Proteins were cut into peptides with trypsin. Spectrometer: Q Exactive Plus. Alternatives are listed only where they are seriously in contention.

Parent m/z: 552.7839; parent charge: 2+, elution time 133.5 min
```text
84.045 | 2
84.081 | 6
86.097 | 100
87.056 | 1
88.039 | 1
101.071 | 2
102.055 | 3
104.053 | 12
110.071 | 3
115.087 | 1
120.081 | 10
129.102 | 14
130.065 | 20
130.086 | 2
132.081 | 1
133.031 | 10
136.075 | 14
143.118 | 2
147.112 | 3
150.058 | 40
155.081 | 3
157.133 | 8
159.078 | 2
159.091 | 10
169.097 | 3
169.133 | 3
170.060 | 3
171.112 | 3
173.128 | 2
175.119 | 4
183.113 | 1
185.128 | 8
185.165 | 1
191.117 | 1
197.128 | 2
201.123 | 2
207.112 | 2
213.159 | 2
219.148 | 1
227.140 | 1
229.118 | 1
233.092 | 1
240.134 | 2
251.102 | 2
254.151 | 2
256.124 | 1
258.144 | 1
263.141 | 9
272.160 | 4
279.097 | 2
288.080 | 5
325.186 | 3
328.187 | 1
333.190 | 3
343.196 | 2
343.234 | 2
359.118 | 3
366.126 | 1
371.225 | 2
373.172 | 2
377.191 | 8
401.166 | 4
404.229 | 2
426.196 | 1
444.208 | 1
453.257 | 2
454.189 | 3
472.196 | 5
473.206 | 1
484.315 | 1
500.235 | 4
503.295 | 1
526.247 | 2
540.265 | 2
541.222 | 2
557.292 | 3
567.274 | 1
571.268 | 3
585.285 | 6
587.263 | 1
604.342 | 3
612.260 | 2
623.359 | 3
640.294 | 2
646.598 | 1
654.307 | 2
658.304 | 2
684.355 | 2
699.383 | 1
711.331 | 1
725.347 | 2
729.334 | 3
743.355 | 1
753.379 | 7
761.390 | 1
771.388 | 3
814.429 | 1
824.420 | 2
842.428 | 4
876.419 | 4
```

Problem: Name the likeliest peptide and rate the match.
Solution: TVGEGAVDLIM (99%)

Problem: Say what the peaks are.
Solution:
* 84.045 = imm. E-18
* 86.097 = imm. L/I
* 88.039 = imm. D
* 102.055 = imm. E
* 104.053 = imm. M
* 150.058 = y(1)
* 173.128 = a(2)
* 183.113 = b(2)-18
* 201.123 = b(2)
* 240.134 = b(3)-18
* 258.144 = b(3)
* 263.141 = y(2)
* 328.187 = internal VDL
* 426.196 = b(5)-18
* 444.208 = b(5)
* 711.331 = b(8)-18
* 729.334 = b(8)
* 814.429 = a(9)
* 824.420 = b(9)-18
* 842.428 = b(9)